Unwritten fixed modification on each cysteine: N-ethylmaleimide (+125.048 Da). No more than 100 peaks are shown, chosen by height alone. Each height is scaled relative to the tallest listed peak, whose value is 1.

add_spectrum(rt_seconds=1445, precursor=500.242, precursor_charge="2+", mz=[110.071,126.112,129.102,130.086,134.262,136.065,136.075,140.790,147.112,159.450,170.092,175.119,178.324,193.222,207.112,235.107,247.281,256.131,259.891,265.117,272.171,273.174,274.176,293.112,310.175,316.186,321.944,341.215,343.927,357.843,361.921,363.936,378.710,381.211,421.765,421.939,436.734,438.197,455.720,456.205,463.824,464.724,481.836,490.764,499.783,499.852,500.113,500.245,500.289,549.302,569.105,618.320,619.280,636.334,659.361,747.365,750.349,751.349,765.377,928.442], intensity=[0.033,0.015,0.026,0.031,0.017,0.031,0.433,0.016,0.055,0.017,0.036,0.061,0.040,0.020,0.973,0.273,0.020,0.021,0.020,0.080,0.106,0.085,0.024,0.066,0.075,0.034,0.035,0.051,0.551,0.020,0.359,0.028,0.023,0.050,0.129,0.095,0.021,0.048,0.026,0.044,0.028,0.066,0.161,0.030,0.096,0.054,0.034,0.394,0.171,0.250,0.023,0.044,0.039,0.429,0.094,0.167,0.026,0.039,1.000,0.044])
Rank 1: AYESPAAYK (99%)
Modifications: none
Explained intensity: 63%
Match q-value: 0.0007
Measured neutral mass: 998.469 Da
Annotation:
- y1+, 147.112
- y2+, 310.175
- y3+, 381.211
- y5+, 549.302
- y6+, 636.334
- y7+, 765.377
- y8+, 928.442
- y8++, 464.724
- b2+, 235.107
- b6+, 619.280
- y1-H2O+, 129.102
- y1-NH3+, 130.086
- y6-H2O+, 618.320
- y7-H2O+, 747.365
- y8-H2O++, 455.720
- y8-NH3++, 456.205
- a2+, 207.112
- p++, 500.245
- int(SPA), 256.131
- int(YE-CO), 265.117
- int(YE), 293.112
- immonium Y, 136.075

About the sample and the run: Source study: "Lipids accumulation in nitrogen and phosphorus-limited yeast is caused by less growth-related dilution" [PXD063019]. Species in the dataset: Yarrowia lipolytica and Rhodotorula toruloides. Sample details: strain: IFO0880; material: cells; method: label-free data-dependent acquisition, Orbitrap Fusion Lumos. Cleavage enzyme: trypsin. Which fragmentation method? HCD.